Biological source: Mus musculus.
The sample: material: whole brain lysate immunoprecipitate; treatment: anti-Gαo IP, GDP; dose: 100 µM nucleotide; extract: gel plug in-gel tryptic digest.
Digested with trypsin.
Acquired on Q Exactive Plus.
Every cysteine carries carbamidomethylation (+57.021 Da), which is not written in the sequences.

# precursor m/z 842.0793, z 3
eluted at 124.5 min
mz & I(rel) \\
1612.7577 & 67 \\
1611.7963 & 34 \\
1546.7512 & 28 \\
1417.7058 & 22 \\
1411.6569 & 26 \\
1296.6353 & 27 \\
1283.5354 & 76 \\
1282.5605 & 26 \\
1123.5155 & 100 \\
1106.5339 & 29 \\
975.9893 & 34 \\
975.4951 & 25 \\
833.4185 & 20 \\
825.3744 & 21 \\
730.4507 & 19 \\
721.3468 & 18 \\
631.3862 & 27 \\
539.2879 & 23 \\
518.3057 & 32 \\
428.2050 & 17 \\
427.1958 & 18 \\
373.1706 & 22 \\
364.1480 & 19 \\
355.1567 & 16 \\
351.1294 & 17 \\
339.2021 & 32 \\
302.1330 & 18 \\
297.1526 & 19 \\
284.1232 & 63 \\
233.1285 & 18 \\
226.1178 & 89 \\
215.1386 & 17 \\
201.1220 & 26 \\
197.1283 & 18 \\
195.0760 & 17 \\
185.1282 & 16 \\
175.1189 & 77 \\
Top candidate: ATEAMAPQLSLDNCYEVLSAGKR
How sure: 90%
Runners-up: nothing close
Mods: only the fixed ones
Precursor mass error: +2.5 ppm
Bonds covered: 10 of 22
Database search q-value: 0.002
Source protein: Kelch repeat and BTB domain-containing protein 11 (Kbtbd11, Q8BNW9)
Location: 229-251
Measured neutral mass: 2523.216 Da
Order not fixed by the main ion series: A1-E3, M5-A6, P7-L9, S10-L11, N13-E16, S19-K22
Peaks accounted for: y1 = 175.1189; b3-H2O = 284.1232; int APQ = 297.1526; b3 = 302.1330; int PQL = 339.2021; b4-H2O = 355.1567; b4 = 373.1706; y5 = 518.3057; y6 = 631.3862; y7 = 730.4507; y17^2 = 975.4951; y17^2 iso1 = 975.9893; y11 = 1296.6353; y12 = 1411.6569; y14 = 1611.7963